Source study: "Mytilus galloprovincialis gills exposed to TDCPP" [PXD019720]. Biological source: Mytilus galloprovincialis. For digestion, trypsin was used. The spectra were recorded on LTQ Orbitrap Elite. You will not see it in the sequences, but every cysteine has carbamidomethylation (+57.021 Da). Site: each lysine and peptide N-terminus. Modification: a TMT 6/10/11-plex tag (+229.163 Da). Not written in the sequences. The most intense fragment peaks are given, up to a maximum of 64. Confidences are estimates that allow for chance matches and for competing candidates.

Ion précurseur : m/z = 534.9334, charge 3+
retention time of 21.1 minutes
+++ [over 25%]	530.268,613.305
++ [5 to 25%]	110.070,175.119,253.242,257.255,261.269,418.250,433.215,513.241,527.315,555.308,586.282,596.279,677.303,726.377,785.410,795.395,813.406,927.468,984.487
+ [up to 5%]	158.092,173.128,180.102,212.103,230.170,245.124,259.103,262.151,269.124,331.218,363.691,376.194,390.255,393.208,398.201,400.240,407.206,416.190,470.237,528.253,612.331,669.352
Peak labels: 110.07 immonium H | 158.09 y1-NH3+ | 175.12 y1+ | 212.10 int PGG | 230.17 whole tag | 245.12 y2-NH3+ | 259.10 int GGGS | 262.15 y2+ | 269.12 int PGGG | 331.22 b1+ | 363.69 b6++ | 376.19 y4+ | 390.26 a2+ | 398.20 b7-H2O++ | 400.24 b2-H2O+ | 407.21 b7++ | 416.19 y5-NH3+ | 418.25 b2+ | 433.22 y5+ | 513.24 y6-NH3+ | 527.32 a3+ | 530.27 y6+ | 555.31 b3+ | 612.33 b4+ | 613.31 y7-CH4SO+ | 669.35 b5+ | 677.30 y7+ | 726.38 b6+ | 785.41 a7+ | 795.40 b7-H2O+ | 813.41 b7+ | 927.47 y11-CH4SO+ | 984.49 y12-CH4SO+
Suggested sequence: TSHGGGSIM[Oxidation]PGGGSR
Confidence in the match: 99%
PTMs: oxidation on M9; Chemical formula: C61[13C]4H108N21[15N]O23S; Calculated mass: 1601.7783 Da; Bonds covered: 13 of 14; Protein: Uncharacterized protein (MGAL_10B077567, A0A8B6HIW0); Residues: 28-42; Organism: Mytilus galloprovincialis; Measured neutral mass: 1601.778 Da; Residues whose order the peaks leave open: none